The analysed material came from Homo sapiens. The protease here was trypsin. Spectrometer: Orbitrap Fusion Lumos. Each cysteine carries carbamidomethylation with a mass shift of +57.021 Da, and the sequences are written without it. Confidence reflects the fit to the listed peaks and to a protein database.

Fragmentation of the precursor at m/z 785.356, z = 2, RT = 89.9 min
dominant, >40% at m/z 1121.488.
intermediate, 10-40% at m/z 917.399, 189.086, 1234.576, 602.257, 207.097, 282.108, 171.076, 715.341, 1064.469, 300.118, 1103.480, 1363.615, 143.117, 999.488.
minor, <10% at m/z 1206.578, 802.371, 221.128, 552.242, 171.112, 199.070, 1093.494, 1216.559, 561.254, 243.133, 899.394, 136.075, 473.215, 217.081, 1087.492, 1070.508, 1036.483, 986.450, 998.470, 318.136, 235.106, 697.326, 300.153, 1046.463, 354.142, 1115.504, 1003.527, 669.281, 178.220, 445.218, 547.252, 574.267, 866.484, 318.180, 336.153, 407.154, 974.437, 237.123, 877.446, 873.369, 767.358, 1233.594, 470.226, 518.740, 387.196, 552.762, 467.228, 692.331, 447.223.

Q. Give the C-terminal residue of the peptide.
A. T = threonine.

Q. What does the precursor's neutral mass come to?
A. 1568.697 Da, the result of (m/z minus 1.00728) times 2.

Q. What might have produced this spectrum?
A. TFSHELSDFGLEST, 99%

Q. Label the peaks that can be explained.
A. y2 +ST = 207.097 | b3 +TFS = 336.153 | b4 +H = 473.215 | b5 +E = 602.257 | b6 +L = 715.341 | b7 +S = 802.371 | b8 +D = 917.399 | b9 +F = 1064.469 | b10 +G = 1121.488 | b10++ = 561.254 | b11 +L = 1234.576 | b12 +E = 1363.615 | y2-H2O = 189.086 | b6-H2O = 697.326 | b8-H2O = 899.394 | b9-H2O = 1046.463 | b10-H2O = 1103.480 | b10-H2O++ = 552.242 | b11-H2O = 1216.559 | a2 = 221.128 | a4 = 445.218 | a10 = 1093.494 | a11 = 1206.578 | GL-CO internal = 143.117 | GL internal = 171.112 | ES-H2O internal = 199.070 | ES internal = 217.081 | FS internal = 235.106 | EL internal = 243.133 | GLE internal = 300.153 | FGL internal = 318.180 | SHE internal = 354.142 | SDFG internal = 407.154 | FGLE internal = 447.223 | SHEL internal = 467.228

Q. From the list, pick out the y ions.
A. y2.

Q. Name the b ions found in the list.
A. b3, b4, b5, b6, b7, b8, b9, b10, b11 and b12.

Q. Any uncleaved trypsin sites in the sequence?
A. Missed sites: 0.

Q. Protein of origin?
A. Protein disulfide-isomerase A3 (PDIA3, P30101), residues 306 to 319.